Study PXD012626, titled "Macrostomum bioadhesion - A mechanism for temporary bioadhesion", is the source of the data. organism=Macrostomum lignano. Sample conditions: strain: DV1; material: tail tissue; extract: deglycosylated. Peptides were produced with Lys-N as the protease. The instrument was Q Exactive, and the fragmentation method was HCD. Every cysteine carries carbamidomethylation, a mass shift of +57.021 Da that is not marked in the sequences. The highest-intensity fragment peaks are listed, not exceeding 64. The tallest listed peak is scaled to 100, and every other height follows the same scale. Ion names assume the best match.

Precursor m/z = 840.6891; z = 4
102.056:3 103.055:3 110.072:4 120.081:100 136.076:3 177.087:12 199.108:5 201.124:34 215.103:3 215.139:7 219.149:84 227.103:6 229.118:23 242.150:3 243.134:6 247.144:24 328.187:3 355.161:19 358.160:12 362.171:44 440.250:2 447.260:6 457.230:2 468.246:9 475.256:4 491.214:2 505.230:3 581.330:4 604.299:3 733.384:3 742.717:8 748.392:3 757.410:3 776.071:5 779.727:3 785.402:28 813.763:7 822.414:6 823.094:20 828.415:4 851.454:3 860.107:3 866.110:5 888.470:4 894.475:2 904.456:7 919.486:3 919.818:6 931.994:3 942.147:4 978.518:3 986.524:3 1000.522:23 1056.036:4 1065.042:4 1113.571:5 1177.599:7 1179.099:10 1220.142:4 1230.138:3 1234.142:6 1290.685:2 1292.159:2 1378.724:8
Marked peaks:
177.087,y_2 +TG
757.410,y_7
894.475,y_8 +H
1230.138,y_21++
1378.724,y_24++ +PTV
919.486,y_24+++
247.144,b_2 +FV
362.171,b_3 +D
475.256,b_4 +L
604.299,b_5 +E
219.149,a_2
447.260,a_4
199.108,PT internal
201.124,TV internal
215.103,VD internal
215.139,IT internal
227.103,EP internal
229.118,DL internal
242.150,QL internal
243.134,LE internal
328.187,VDL internal
355.161,PEQ internal
358.160,DLE internal
457.230,VDLE internal
468.246,PEQL internal
581.330,PEQLI internal
102.056,imm. E
110.072,imm. H
120.081,imm. F
136.076,imm. Y
919.818,y_24+++ M+1
Sequence: FVDLEPTVVDEVRTGTYRQLFHPEQLITG
Reliability: highly likely
Also possible: none
Modified residues: none; Formula: C152H235N39O47; Theoretical neutral mass: 3358.7198 Da; Precursor mass error: +2.2 ppm; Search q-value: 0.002; Observed mass: 3358.727 Da; Order not fixed by the main ion series: F1-V2, P6-V8, V9-F21, P23-I27, T28-G29